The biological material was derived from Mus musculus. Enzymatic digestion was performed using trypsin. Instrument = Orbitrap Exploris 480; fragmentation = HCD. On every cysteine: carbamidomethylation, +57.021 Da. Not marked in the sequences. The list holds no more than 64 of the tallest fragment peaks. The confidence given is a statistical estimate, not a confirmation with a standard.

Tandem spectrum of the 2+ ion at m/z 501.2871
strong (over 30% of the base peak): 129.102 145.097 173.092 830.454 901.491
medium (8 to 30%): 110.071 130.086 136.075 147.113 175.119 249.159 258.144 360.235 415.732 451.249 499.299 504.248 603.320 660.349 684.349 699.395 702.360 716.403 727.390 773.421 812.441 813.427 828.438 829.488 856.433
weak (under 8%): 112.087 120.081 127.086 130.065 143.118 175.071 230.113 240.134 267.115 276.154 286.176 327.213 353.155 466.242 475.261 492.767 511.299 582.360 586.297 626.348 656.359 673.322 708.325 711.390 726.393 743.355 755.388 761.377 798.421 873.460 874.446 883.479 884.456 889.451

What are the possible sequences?
#1 TALLQDGKR (confidence 90%)

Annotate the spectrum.
a2 = 145.10, b2 = 173.09, y1 = 175.12, y6 = 716.40, y5 = 603.32, y7 = 829.49, y3 = 360.24, b3 = 286.18, y4 = 475.26, y5-NH3 = 586.30, imm R-NH3 = 112.09
Likely co-fragmented peptide: TAGLRPMEK (2+), giving y1 = 147.11, b3 = 230.11, y2 = 276.15, b5 = 499.30, y4 = 504.25, y5 = 660.35, b7 = 727.39, y7 = 830.45, b8 = 856.43, y8 = 901.49